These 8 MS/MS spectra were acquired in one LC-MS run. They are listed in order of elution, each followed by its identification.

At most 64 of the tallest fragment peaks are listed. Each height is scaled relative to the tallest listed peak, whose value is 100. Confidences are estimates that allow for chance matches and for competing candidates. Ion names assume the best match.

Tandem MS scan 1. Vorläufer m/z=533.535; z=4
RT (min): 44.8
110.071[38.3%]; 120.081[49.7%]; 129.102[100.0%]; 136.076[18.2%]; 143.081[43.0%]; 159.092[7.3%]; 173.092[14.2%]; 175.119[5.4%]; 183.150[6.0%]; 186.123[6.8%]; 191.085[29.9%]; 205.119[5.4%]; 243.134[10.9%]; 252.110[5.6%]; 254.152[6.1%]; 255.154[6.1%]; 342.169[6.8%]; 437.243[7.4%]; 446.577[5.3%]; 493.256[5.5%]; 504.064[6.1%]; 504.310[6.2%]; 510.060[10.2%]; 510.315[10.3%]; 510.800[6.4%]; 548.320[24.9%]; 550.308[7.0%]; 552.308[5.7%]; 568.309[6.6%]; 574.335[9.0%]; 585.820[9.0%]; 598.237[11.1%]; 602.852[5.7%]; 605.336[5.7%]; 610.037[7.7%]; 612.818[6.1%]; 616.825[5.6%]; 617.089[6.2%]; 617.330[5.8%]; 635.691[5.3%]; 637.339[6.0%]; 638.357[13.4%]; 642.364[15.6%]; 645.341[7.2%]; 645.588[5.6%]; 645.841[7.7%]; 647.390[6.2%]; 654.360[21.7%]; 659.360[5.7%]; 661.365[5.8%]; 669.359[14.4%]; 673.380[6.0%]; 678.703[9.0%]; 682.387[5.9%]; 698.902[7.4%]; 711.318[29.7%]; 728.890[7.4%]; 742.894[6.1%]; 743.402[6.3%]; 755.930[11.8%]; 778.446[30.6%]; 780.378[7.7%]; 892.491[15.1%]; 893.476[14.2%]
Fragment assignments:
| m/z | ion |
|---|---|
| 205.119 | y2 +SV |
| 778.446 | y7 |
| 892.491 | y8 +N |
| 510.800 | y9^2 +K |
| 602.852 | y11^2 +AL |
| 654.360 | y12^2 +C |
| 638.357 | y19^3 |
| 598.237 | b7 |
| 711.318 | b8 +L |
| 645.841 | y12-NH3^2 |
| 191.085 | a2 |
| 252.110 | int GGH |
| 574.335 | int PGKYK |
| 661.365 | int PGKYKS |
| 110.071 | immonium H |
| 136.076 | immonium Y |
Proposed peptide: SMGGHGALICALKNPGKYKSV
Posterior probability: 90%
Competing matches: none found

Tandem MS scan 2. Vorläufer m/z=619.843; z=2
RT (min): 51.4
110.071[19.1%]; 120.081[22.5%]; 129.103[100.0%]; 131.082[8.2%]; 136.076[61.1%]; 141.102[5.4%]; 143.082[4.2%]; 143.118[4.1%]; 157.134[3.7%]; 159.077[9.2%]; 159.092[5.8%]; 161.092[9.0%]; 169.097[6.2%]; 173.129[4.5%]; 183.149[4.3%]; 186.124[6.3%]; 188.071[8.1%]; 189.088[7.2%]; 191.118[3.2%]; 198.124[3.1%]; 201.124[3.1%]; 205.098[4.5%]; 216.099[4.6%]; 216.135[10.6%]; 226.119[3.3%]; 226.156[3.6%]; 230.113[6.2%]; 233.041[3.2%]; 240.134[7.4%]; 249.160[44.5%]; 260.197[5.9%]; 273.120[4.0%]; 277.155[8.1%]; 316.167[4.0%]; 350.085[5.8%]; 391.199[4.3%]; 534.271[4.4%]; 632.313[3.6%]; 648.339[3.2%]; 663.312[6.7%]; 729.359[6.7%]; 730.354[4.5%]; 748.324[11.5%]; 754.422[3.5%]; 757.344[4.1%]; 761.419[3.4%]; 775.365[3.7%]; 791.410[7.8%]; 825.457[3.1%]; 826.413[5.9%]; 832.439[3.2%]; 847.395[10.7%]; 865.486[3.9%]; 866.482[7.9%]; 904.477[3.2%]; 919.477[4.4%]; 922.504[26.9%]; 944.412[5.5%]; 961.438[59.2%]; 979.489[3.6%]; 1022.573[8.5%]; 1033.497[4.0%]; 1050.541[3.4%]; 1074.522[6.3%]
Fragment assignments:
| m/z | ion |
|---|---|
| 260.197 | y2 +KL |
| 754.422 | y6 |
| 825.457 | y7 +A |
| 922.504 | y8 +P |
| 189.088 | b2 +TS |
| 979.489 | b9 |
| 832.439 | b8-H2O |
| 161.092 | a2 |
| 120.081 | immonium F |
Proposed peptide: TSKPAFFAEKL
Posterior probability: 90%
Competing matches: none found

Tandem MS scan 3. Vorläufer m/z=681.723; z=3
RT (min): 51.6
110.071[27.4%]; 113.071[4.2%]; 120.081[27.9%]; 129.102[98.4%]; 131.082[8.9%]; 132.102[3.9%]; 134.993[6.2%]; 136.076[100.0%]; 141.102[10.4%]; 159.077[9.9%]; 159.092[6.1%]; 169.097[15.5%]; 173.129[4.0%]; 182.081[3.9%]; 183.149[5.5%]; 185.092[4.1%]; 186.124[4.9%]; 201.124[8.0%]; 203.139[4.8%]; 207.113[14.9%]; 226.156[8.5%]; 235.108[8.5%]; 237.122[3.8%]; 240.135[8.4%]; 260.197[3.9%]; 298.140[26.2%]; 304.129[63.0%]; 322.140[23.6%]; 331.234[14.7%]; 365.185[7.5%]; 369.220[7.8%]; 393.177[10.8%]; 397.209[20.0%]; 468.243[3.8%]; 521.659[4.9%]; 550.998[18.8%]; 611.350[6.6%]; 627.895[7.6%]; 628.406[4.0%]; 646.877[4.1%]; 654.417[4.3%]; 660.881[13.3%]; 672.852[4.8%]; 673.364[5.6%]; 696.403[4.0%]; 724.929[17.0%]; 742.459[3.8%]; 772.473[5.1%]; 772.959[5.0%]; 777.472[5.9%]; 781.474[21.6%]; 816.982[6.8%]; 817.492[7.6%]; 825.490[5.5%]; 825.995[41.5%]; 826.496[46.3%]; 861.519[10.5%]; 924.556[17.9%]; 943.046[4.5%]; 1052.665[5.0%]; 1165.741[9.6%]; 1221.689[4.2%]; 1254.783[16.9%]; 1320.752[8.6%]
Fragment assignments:
| m/z | ion |
|---|---|
| 203.139 | y2 +LA |
| 331.234 | y3 +K |
| 1254.783 | y12 |
| 627.895 | y12^2 |
| 777.472 | y15^2 +AEV |
| 825.995 | y16^2 +P |
| 861.519 | y17^2 +A |
| 943.046 | y18^2 +Y |
| 159.077 | b2 +GT |
| 322.140 | b3 +Y |
| 393.177 | b4 +A |
| 816.982 | y16-H2O^2 |
| 304.129 | b3-H2O |
| 131.082 | a2 |
| 365.185 | a4 |
| 240.135 | int APA |
| 298.140 | int PAE |
| 397.209 | int PAEV |
| 136.076 | immonium Y |
| 826.496 | y16^2 iso1 |
Proposed peptide: GTYAPAEVPKSKALEAVKLA
Posterior probability: 90%
Competing matches: none found

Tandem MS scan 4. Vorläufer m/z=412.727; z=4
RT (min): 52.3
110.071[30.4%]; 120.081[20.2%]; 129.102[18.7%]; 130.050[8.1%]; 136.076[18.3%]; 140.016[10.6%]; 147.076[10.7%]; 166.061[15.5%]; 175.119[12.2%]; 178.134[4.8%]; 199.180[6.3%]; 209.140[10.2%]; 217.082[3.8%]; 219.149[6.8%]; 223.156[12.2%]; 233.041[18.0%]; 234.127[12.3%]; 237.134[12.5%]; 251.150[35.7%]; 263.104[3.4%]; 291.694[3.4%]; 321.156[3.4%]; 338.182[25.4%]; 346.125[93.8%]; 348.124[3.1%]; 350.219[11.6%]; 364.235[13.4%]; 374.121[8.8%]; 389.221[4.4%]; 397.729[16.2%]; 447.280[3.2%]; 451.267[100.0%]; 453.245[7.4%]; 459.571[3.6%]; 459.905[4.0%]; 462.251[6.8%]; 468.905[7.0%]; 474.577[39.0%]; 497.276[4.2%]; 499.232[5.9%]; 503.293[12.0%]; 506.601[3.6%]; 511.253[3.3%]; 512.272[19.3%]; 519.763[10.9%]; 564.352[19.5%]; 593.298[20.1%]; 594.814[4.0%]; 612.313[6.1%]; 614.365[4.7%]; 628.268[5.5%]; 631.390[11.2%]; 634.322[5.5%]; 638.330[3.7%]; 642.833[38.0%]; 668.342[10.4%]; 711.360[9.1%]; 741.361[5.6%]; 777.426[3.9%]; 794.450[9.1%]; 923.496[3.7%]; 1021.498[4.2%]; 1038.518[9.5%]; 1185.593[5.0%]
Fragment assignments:
| m/z | ion |
|---|---|
| 147.076 | y1 +Q |
| 503.293 | y4 +RIS |
| 631.390 | y5 +K |
| 794.450 | y6 +Y |
| 397.729 | y6^2 |
| 923.496 | y7 +E |
| 462.251 | y7^2 |
| 1038.518 | y8 +D |
| 519.763 | y8^2 |
| 1185.593 | y9 +F |
| 593.298 | y9^2 |
| 642.833 | y10^2 +V |
| 711.360 | y11^2 +H |
| 474.577 | y11^3 |
| 512.272 | y12^3 +L |
| 364.235 | b3 +LLH |
| 130.050 | y1-NH3 |
| 217.082 | y2-NH3 |
| 614.365 | y5-NH3 |
| 777.426 | y6-NH3 |
| 389.221 | y6-NH3^2 |
| 453.245 | y7-H2O^2 |
| 1021.498 | y8-NH3 |
| 511.253 | y8-NH3^2 |
| 634.322 | y10-NH3^2 |
| 199.180 | a2 |
| 209.140 | int HV-CO |
| 223.156 | int LH-CO |
| 237.134 | int HV |
| 251.150 | int LH |
| 263.104 | int FD |
| 350.219 | int LHV |
| 499.232 | int HVFD |
| 110.071 | immonium H |
| 120.081 | immonium F |
| 136.076 | immonium Y |
Proposed peptide: LLHVFDEYKRISQ
Posterior probability: 99%
Competing matches: none found

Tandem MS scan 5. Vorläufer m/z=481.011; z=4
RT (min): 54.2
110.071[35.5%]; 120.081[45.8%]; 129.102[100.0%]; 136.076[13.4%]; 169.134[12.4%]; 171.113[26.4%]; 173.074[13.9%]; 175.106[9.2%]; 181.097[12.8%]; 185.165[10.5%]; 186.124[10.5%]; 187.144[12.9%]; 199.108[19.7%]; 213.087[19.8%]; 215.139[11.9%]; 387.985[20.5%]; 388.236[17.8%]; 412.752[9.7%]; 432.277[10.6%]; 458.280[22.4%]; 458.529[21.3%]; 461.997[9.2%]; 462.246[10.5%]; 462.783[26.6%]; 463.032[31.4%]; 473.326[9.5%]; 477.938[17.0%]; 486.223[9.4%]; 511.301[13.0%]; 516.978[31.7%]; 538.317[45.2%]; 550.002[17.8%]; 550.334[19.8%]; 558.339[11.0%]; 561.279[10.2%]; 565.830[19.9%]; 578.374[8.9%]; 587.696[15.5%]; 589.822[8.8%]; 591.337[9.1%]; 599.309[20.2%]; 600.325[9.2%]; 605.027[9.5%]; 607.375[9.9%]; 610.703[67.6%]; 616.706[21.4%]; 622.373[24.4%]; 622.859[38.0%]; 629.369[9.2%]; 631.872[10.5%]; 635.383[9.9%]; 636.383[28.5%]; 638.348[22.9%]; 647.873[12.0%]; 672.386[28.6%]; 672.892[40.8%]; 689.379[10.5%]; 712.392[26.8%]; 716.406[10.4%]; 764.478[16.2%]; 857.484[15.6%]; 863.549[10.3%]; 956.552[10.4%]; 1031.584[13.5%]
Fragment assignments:
| m/z | ion |
|---|---|
| 486.223 | y4 |
| 599.309 | y5 +I |
| 712.392 | y6 +L |
| 591.337 | y10^2 |
| 647.873 | y11^2 +I |
| 716.406 | y12^2 +H |
| 477.938 | y12^3 |
| 110.071 | immonium H |
| 120.081 | immonium F |
Proposed peptide: NEFVHINNLKLICRAH
Posterior probability: 90%
Competing matches: none found

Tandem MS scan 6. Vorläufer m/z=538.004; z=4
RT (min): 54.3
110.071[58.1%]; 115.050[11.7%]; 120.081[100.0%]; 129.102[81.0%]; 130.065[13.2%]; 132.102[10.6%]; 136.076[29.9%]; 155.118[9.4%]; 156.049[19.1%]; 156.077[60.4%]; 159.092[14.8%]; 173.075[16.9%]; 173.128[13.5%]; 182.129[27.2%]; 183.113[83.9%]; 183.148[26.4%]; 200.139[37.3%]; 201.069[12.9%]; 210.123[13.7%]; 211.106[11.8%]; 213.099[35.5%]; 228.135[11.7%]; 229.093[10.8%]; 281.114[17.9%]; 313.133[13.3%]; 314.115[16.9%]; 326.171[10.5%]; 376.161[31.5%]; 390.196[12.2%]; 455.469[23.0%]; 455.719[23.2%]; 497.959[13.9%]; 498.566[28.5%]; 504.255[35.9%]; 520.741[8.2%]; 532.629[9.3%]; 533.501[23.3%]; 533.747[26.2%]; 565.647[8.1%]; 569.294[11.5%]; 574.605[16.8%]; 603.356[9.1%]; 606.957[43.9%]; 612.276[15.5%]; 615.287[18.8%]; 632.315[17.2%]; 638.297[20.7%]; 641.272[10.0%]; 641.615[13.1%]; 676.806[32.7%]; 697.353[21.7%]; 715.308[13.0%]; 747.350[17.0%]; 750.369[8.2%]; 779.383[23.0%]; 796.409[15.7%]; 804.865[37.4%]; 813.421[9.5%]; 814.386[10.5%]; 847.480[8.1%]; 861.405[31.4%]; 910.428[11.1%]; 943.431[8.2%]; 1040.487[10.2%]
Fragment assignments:
| m/z | ion |
|---|---|
| 156.077 | y1 +H |
| 213.099 | y2 +G |
| 376.161 | y3 +Y |
| 504.255 | y4 +K |
| 632.315 | y5 +Q |
| 779.383 | y6 +F |
| 390.196 | y6^2 |
| 612.276 | y9^2 +EWE |
| 747.350 | y11^2 +NR |
| 498.566 | y11^3 |
| 804.865 | y12^2 +D |
| 861.405 | y13^2 +L |
| 574.605 | y13^3 |
| 606.957 | y14^3 +P |
| 455.469 | y14^4 |
| 228.135 | b2 +QV |
| 615.287 | y5-NH3 |
| 210.123 | b2-H2O |
| 211.106 | b2-NH3 |
| 313.133 | b3-H2O |
| 314.115 | b3-NH3 |
| 638.297 | b6-H2O |
| 676.806 | b11-H2O^2 |
| 200.139 | a2 |
| 533.501 | p-H2O^4 |
| 533.747 | p-NH3^4 |
| 173.075 | int CP-CO |
| 201.069 | int CP |
| 326.171 | int PLD |
| 110.071 | immonium H |
| 120.081 | immonium F |
| 136.076 | immonium Y |
| 159.092 | immonium W |
| 455.719 | y14^4 iso1 |
Proposed peptide: QVCPLDNREWEFQKYGH
Posterior probability: 99%
Competing matches: none found

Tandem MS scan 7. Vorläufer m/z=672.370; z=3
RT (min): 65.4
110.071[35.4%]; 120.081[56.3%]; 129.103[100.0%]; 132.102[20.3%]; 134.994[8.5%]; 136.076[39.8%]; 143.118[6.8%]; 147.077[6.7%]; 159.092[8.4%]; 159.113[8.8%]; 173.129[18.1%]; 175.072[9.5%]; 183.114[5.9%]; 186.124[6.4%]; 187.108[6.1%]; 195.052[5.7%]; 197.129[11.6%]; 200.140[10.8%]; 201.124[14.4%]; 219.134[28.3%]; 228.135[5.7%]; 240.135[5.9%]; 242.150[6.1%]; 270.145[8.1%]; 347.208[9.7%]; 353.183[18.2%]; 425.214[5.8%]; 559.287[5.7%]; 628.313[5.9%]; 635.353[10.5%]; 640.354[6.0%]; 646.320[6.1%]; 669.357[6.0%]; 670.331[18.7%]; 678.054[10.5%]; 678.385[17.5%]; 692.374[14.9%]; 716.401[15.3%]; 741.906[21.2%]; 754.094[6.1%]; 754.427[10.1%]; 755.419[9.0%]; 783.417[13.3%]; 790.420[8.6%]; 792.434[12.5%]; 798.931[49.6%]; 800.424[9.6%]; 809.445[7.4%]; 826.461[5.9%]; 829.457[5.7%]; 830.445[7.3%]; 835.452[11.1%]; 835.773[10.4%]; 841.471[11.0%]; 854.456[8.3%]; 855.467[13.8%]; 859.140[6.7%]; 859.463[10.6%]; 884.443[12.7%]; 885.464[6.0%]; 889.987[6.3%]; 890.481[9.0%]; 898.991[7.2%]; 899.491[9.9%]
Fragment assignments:
| m/z | ion |
|---|---|
| 132.102 | y1 +L |
| 219.134 | y2 +S |
| 200.140 | b2 +KA |
| 347.208 | b3 +F |
| 559.287 | b5 +PD |
| 646.320 | b6 +S |
| 692.374 | b13^2 |
| 741.906 | b14^2 +V |
| 798.931 | b15^2 +N |
| 855.467 | b16^2 +I |
| 898.991 | b17^2 +S |
| 201.124 | y2-H2O |
| 183.114 | b2-NH3 |
| 628.313 | b6-H2O |
| 790.420 | b15-NH3^2 |
| 889.987 | b17-H2O^2 |
| 890.481 | b17-NH3^2 |
| 120.081 | immonium F |
| 899.491 | b17^2 iso1 |
Proposed peptide: KAFPDSPGLNRTVVNISSL
Posterior probability: 99%
Competing matches: none found

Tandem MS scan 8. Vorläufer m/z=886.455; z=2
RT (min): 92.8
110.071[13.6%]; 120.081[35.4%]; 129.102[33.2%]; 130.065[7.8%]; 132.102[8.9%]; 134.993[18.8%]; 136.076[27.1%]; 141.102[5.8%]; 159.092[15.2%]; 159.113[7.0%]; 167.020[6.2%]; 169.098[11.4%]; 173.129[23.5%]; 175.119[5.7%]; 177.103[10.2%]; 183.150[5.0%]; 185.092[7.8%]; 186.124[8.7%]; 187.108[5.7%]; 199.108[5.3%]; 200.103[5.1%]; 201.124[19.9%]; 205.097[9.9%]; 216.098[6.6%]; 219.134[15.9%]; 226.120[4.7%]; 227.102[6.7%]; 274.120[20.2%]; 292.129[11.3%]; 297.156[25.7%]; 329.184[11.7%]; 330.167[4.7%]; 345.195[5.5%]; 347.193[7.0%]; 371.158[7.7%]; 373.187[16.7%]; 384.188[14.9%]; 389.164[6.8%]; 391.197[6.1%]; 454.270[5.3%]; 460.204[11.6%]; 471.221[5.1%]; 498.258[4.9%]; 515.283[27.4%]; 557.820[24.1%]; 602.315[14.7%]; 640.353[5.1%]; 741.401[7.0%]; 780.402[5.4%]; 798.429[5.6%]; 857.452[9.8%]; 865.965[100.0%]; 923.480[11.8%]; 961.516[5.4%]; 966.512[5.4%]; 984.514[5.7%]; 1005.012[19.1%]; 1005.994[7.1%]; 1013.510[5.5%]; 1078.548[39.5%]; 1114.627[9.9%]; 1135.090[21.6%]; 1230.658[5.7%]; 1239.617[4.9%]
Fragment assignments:
| m/z | ion |
|---|---|
| 132.102 | y1 +I |
| 219.134 | y2 +S |
| 347.193 | y3 +Q |
| 515.283 | y5 +PA |
| 602.315 | y6 +S |
| 1013.510 | y10 |
| 201.124 | b2 +SI |
| 984.514 | b10 |
| 329.184 | y3-H2O |
| 330.167 | y3-NH3 |
| 498.258 | y5-NH3 |
| 454.270 | b5-H2O |
| 640.353 | b6-H2O |
| 741.401 | b7-H2O |
| 966.512 | b10-H2O |
| 1239.617 | b12-H2O |
| 173.129 | a2 |
| 226.120 | int GPA |
| 297.156 | int PAQ |
| 384.188 | int SPAQ |
| 159.092 | immonium W |
Proposed peptide: SILGTWTGPAWSPAQSI
Posterior probability: 99%
Competing matches: none found

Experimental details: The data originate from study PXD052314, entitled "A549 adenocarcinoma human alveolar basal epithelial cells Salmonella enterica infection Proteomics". The study covers Escherichia coli and Homo sapiens. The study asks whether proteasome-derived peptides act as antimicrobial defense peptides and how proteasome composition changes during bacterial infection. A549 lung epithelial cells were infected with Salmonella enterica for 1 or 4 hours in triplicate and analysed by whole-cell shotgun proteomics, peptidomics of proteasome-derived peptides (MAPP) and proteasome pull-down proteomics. Recorded for this sample: strain: A549; material: cells. The workflow contained no protease digestion step. Instrument: Orbitrap Exploris 480 (fragmentation by HCD).